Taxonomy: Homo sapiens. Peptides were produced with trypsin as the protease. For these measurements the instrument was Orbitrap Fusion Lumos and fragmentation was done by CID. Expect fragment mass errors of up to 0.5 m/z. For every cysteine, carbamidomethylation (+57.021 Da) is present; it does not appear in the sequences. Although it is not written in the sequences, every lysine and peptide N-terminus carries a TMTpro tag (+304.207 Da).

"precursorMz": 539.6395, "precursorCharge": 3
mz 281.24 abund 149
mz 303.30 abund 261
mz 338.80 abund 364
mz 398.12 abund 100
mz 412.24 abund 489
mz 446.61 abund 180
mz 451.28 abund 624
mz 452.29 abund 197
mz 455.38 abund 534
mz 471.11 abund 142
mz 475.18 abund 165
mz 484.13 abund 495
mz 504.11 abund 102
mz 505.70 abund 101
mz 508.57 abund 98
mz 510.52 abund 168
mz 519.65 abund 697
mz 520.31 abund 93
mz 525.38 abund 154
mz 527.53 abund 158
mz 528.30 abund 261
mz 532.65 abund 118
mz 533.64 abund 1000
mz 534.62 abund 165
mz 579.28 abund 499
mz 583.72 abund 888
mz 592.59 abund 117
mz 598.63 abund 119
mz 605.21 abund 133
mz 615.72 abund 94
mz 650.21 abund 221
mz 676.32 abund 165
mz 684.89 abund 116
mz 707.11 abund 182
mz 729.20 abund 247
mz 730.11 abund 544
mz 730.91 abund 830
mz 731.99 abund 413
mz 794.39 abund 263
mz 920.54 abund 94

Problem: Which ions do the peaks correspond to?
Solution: {"y1 +K": 451.28, "y2 +Q": 579.28, "y3 +A": 650.21, "y5 +SG": 794.39, "y5^2": 398.12, "y6^2 +F": 471.11, "b2 +YH": 605.21, "b2^2": 303.30, "b3 +A": 676.32, "b3^2": 338.80, "b4^2 +F": 412.24, "b6^2 +SG": 484.13, "b7^2 +A": 519.65, "b8^2 +Q": 583.72, "b6-H2O^2": 475.18, "precursor-H2O^3": 533.64, "y1 M+1": 452.29}

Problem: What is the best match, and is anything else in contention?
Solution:
- YHAFSGAQK (0.99)

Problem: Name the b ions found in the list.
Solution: b2, b3, b4, b6, b7 and b8.

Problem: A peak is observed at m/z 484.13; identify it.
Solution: The ion b6^2 accounts for m/z 484.13: the first 6 residues (YHAFSG), charge 2+.

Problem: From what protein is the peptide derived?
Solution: Alpha-actinin-1 (ACTN1, P12814), residues 246 to 254; number of other genes with the same peptide: 1.

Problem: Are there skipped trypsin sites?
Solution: No, none.